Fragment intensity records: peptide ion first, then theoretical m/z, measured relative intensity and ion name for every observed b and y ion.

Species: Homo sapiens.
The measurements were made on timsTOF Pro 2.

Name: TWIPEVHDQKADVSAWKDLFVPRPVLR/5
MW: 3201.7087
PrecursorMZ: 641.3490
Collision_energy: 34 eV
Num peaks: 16
288.13 47 b2
320.72 100 y5 2+
369.24 42 y6 2+
492.31 97 y8 2+
548.85 71 y9 2+
606.37 78 y10 2+
670.41 45 y11 2+
763.45 62 y12 2+
798.97 82 y13 2+
836.55 42 y7
842.49 14 y14 2+
892.02 28 y15 2+
978.47 10 b8
985.05 67 y17 2+
1113.13 10 y19 2+
1170.64 28 y20 2+

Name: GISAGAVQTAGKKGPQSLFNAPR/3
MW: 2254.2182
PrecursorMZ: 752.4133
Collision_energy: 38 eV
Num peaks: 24
258.14 100 b3
457.24 40 b6
457.25 62 y4
556.31 16 b7
585.34 26 b13 2+
604.32 31 y5
607.84 34 y11 2+
700.39 32 y13 2+
717.40 32 y6
735.91 82 y14 2+
786.44 62 y15 2+
804.44 31 y7
850.47 55 y16 2+
856.45 14 b10
899.99 82 b19 2+
900.00 57 y17 2+
935.52 47 y18 2+
964.03 42 y19 2+
999.55 13 y20 2+
1029.55 32 y9
1043.06 79 y21 2+
1086.57 70 y10
1214.66 32 y11
1571.87 17 y15

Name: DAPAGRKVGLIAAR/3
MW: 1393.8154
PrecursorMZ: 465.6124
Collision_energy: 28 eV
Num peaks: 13
246.16 36 y2
272.18 12 y5 2+
284.12 10 b3
317.19 18 y3
414.28 23 y8 2+
430.28 33 y4
520.84 39 y10 2+
543.36 21 y5
556.36 100 y11 2+
600.38 20 y6
604.88 34 y12 2+
699.45 23 y7
827.55 4 y8

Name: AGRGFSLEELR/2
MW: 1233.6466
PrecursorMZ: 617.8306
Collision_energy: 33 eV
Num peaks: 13
175.12 95 y1
285.17 73 b3
288.20 96 y2
417.25 55 y3
546.29 63 y4
576.29 14 b6
659.37 48 y5
746.40 32 y6
818.42 71 b8
893.47 44 y7
947.46 64 b9
950.49 100 y8
1060.54 15 b10

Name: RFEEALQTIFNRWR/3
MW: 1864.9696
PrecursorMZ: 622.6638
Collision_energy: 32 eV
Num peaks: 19
361.20 68 y2
373.70 82 b6 2+
433.22 51 b3
437.72 100 b7 2+
496.77 25 y7 2+
560.80 84 y8 2+
562.26 49 b4
617.35 45 y9 2+
633.30 58 b5
717.39 28 y11 2+
746.38 47 b6
753.40 62 b12 2+
778.41 44 y5
781.91 55 y12 2+
855.44 66 y13 2+
874.44 40 b7
891.49 23 y6
975.49 11 b8
992.54 23 y7

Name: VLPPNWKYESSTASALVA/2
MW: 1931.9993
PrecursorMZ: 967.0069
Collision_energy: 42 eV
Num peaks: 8
302.21 44 y3
373.24 82 y4
460.28 53 y5
531.31 47 y6
707.39 24 b6
998.55 100 b8
1301.65 100 b11
1560.77 47 b14

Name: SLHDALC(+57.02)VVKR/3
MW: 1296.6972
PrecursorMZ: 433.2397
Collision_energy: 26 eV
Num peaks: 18
201.64 39 y3 2+
303.21 29 y2
319.17 13 b6 2+
331.19 25 y5 2+
338.18 27 b3
402.28 50 y3
423.25 26 y7 2+
453.21 13 b4
480.77 86 y8 2+
501.35 51 y4
524.25 30 b5
549.30 33 y9 2+
637.33 14 b6
661.38 100 y5
774.47 12 y6
797.36 28 b7
845.50 11 y7
960.53 22 y8

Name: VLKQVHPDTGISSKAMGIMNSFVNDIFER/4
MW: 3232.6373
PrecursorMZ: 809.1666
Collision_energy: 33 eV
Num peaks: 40
341.25 21 b3
353.22 60 b6 2+
397.20 21 y6 2+
401.75 36 b7 2+
446.73 90 y7 2+
451.23 27 y3
459.26 7 b8 2+
469.31 18 b4
509.79 20 b9 2+
520.26 79 y8 2+
538.30 6 b10 2+
563.78 6 y9 2+
564.31 37 y4
568.38 23 b5
594.84 14 b11 2+
620.80 9 y10 2+
638.36 25 b12 2+
679.34 26 y5
681.87 17 b13 2+
705.44 28 b6
745.92 37 b14 2+
771.37 21 y13 2+
793.38 100 y6
875.47 21 b17 2+
892.45 54 y7
997.53 31 b19 2+
1018.57 51 b9
1023.49 21 y18 2+
1039.52 32 y8
1054.55 28 b20 2+
1098.07 27 b21 2+
1126.55 23 y9
1171.60 15 b22 2+
1188.67 6 b11
1221.14 32 b23 2+
1240.60 33 y10
1265.11 7 y23 2+
1335.67 31 b25 2+
1371.64 15 y11
1541.74 15 y13

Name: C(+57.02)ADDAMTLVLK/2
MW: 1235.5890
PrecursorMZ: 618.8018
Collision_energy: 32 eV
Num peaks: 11
347.10 100 b3
359.27 31 y3
462.13 76 b4
472.35 35 y4
573.40 36 y5
664.21 52 b6
704.44 61 y6
775.47 13 y7
890.50 73 y8
1005.53 13 y9
1076.57 16 y10

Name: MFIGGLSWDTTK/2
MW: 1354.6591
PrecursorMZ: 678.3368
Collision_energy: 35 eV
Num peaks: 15
279.12 80 b2
349.21 44 y3
392.20 45 b3
449.22 5 b4
464.24 45 y4
506.24 14 b5
619.33 13 b6
650.31 78 y5
706.36 20 b7
737.35 64 y6
850.43 26 y7
907.45 25 y8
964.47 100 y9
1077.56 66 y10
1224.63 6 y11

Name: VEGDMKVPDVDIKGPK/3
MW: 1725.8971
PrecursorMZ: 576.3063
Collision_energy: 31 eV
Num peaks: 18
301.19 36 y3
401.17 42 b4
429.28 100 y4
484.77 62 y9 2+
532.21 26 b5
534.31 82 y10 2+
598.36 75 y11 2+
657.39 62 y6
660.30 52 b6
663.88 35 y12 2+
742.38 27 b14 2+
749.90 48 y14 2+
756.46 27 y7
759.37 71 b7
814.42 12 y15 2+
871.49 12 y8
968.54 70 y9
1067.61 32 y10

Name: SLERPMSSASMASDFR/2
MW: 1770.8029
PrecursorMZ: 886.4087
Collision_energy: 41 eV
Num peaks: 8
322.19 100 y2
486.27 44 b4
813.36 27 y7
884.39 20 y8
888.42 58 b8
1046.49 9 b10
1286.55 26 y12
1450.63 42 b14